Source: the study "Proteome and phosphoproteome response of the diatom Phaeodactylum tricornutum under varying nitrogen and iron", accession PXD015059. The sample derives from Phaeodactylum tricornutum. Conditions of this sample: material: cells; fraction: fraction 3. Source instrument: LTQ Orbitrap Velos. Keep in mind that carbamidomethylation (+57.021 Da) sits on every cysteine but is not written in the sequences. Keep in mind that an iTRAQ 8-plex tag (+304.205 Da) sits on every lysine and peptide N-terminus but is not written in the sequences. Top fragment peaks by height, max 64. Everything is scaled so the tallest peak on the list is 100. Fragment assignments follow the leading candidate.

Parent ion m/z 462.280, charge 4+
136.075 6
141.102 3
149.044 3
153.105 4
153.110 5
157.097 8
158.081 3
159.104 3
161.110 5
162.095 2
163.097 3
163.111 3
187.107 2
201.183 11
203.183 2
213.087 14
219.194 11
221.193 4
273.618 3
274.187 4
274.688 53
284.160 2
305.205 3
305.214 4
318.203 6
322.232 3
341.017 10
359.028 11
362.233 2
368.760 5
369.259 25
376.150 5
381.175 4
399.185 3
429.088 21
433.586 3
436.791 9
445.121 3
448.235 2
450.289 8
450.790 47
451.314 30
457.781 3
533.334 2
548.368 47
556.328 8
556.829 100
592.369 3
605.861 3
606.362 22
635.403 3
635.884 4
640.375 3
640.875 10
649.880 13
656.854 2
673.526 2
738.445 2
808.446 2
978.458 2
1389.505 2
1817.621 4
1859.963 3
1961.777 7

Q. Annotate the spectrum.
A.
136.075: immonium Y
187.107: int. VS
213.087: int. PD
274.688: y2²⁺
284.160: int. VSP
305.214: tag ion
318.203: y3²⁺
369.259: b1²⁺
376.150: int. YPD
399.185: int. PDVS
450.790: b2²⁺
451.314: y1
457.781: p-H2O⁴⁺
548.368: y2
556.829: b4²⁺
606.362: b5²⁺
635.403: y3
640.875: b6-H2O²⁺
649.880: b6²⁺

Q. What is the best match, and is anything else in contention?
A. KYPDVSPK 0.99

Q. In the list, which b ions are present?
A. b1, b2, b4, b5 and b6.